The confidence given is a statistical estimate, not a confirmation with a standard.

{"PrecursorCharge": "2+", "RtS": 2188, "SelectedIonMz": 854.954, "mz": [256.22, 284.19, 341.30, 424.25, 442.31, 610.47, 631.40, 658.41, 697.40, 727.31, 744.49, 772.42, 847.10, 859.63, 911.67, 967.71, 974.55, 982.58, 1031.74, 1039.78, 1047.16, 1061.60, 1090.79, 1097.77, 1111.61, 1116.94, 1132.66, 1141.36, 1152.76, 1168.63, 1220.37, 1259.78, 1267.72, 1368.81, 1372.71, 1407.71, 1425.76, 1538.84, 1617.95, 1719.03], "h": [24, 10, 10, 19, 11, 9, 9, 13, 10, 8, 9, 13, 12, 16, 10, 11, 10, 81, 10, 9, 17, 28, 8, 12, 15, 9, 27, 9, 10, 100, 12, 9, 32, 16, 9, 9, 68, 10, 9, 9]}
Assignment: [Carbamidomethyl]-LLGTVGEPINPEAWR
Posterior probability: 0.80
Not ruled out: other (confidence 0.20)
Observed mass: 1707.893 Da
Ion assignments: y5 658.41 | y6 772.42 | y8 982.58 | y9 1111.61 | y10 1168.63 | y11 1267.72 | y12 1368.81 | y13 1425.76 | y14 1538.84 | b2 284.19 | b3 341.30 | b4 442.31 | b7 727.31 | y13-18 1407.71 | b4-18 424.25 | b12-18 1259.78 | a2 256.22

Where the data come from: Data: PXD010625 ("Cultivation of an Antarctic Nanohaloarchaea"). Conditions of this sample: run type: fraction series; organism: Candidatus Nanohaloarchaeum antarcticus with Halorubrum lacusprofundi (enrichment co-culture); material: cells (whole cell protein extract); extract: SDS-PAGE gel slice, in-gel trypsin digest; fraction: gel slice 52-95 kDa. Cleaved with trypsin. Measured on Orbitrap Fusion Lumos. Expect fragment mass errors of up to 0.5 m/z.